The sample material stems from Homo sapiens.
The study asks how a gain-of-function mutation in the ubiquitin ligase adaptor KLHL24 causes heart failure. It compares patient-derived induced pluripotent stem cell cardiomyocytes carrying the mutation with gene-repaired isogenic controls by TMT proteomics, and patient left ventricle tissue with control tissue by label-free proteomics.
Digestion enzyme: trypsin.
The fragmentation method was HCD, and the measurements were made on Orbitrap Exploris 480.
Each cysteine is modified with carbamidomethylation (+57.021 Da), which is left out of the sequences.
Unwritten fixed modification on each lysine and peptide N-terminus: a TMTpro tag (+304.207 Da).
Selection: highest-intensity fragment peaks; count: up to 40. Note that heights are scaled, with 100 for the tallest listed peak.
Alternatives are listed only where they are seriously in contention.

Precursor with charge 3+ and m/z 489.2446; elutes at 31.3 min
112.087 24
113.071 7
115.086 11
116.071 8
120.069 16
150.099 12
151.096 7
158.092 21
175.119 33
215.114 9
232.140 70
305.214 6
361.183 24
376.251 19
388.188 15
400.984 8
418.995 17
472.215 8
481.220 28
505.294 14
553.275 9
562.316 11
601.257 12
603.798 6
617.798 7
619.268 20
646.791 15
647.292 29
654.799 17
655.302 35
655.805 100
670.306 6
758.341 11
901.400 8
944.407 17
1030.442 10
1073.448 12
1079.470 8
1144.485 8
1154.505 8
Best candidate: AEGEREEEGR (0.99)
PTMs: only the fixed ones
Formula: C52[13C]7H97N17[15N]2O24
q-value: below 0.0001
Source protein: Microtubule-associated protein 1A (MAP1A, P78559)
Residues: 1912-1921
Species: Homo sapiens
Observed mass: 1464.712 Da
Peak annotations:
  175.119 y(1)
  232.140 y(2)
  361.183 y(3)
  619.268 y(5)
  388.188 y(6)^2
  481.220 y(8)^2
  376.251 b(1)
  505.294 b(2)
  562.316 b(3)
  553.275 b(7)^2
  617.798 b(8)^2
  158.092 y(1)-NH3
  215.114 y(2)-NH3
  472.215 y(4)-H2O
  601.257 y(5)-H2O
  758.341 y(6)-NH3
  944.407 y(8)-NH3
  1073.448 y(9)-NH3
  112.087 imm. R-NH3
  305.214 tag ion